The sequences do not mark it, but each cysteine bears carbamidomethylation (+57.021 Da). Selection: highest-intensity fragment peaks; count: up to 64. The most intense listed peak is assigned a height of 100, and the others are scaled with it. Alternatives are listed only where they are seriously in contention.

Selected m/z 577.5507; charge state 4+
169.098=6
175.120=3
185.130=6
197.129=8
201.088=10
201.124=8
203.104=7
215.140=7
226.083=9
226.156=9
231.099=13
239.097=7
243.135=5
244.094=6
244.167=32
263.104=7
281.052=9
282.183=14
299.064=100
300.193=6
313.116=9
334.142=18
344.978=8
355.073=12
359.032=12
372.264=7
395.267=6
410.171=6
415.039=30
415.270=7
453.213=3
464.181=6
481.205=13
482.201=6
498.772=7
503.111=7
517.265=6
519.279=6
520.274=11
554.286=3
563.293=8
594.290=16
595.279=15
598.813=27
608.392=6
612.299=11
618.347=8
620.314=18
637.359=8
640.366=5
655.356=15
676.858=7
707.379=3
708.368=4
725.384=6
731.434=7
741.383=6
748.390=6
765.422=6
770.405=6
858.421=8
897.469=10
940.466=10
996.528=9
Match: none found

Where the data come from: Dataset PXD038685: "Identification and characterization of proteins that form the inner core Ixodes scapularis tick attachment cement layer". The study covers Ixodes scapularis and Oryctolagus cuniculus. The study identifies proteins forming the inner core layer of Ixodes scapularis attachment cement, aiming to find targets whose disruption would prevent tick feeding. Cement was isolated by laser-capture microdissection from cryosections of rabbit skin biopsies at sites where adult female ticks had been attached for 6 h or 24 h, and proteins were identified by LC-MS/MS, with unfed tick mouthparts used for comparison. The sample: extract: urea protein extract, trypsin digest. The enzyme used for digestion was trypsin. Run on Q Exactive HF.